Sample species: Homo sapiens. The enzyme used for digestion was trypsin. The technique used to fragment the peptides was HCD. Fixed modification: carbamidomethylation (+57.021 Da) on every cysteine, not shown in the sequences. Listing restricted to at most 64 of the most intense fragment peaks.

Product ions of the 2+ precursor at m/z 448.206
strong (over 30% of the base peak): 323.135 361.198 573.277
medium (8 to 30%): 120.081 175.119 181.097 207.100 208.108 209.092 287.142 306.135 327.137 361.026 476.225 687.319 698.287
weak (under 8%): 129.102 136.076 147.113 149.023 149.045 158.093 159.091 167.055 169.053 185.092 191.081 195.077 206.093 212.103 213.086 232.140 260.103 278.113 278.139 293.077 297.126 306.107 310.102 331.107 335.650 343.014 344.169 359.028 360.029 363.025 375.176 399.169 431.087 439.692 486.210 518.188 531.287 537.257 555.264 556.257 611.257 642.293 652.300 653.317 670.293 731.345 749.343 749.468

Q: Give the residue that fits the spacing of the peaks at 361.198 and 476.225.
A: Here the gap is 115.027, a match for aspartate (D) with its residue mass of 115.027.

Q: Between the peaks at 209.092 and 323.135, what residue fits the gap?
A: The step is 114.043; asparagine (N) has residue mass 114.043 and matches it.

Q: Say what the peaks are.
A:
y1 +R	175.119
y2 +W	361.198
y3 +D	476.225
y4 +P	573.277
y4++	287.142
y5 +N	687.319
b2 +(-17.03)-QP	209.092
b3 +N	323.135
y1-NH3	158.093
y4-H2O	555.264
y4-H2O++	278.139
y5-NH3	670.293
y5-NH3++	335.650
b2-H2O	191.081
b3-NH3	306.107
b5-NH3	518.188
a2	181.097
precursor-NH3++	439.692
internal PD-CO	185.092
internal PN	212.103
internal PD	213.086
internal PDW	399.169
imm(W)	159.091

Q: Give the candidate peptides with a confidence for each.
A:
1. (-17.03)-QPNPDWR (near certain)

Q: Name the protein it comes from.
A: Protocadherin alpha-C1 (PCDHAC1, Q9H158), residues 814 to 820 (other genes whose proteins hold it: 14).

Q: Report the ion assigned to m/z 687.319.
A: Identity of m/z 687.319: y5 - the last 5 residues (NPDWR), charge 1+.

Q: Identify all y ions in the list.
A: y1, y2, y3, y4 and y5.